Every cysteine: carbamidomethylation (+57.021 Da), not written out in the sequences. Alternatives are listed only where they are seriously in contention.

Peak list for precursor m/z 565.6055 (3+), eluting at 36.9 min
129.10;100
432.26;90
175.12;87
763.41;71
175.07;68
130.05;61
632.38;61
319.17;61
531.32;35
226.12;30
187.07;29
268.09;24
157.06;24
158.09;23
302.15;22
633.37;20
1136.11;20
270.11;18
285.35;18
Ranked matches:
#1 DSTEGEANKMTVISGR [0.90]
Mass error: +0.3 ppm; Intensity explained: 63%; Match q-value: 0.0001; Neutral mass: 1693.795 Da; Residues whose order the peaks leave open: D1-K9, S14-G15
Matched peaks:
129.10;100 "none"
432.26;90 "y4"
175.12;87 "y1"
763.41;71 "y7"
175.07;68 "a2"
130.05;61 "none"
632.38;61 "y6"
319.17;61 "y3"
531.32;35 "y5"
226.12;30 "none"
187.07;29 "int(EG)"
268.09;24 "none"
157.06;24 "none"
158.09;23 "y1-NH3"
302.15;22 "y3-NH3"
633.37;20 "none"
1136.11;20 "none"
270.11;18 "none"
285.35;18 "none"

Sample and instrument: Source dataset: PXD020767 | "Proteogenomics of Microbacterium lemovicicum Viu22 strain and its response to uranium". Organism: Microbacterium sp. LEw-1055. Sample details: strain: Viu22. Protease: trypsin. What were the spectra measured on? Q Exactive HF.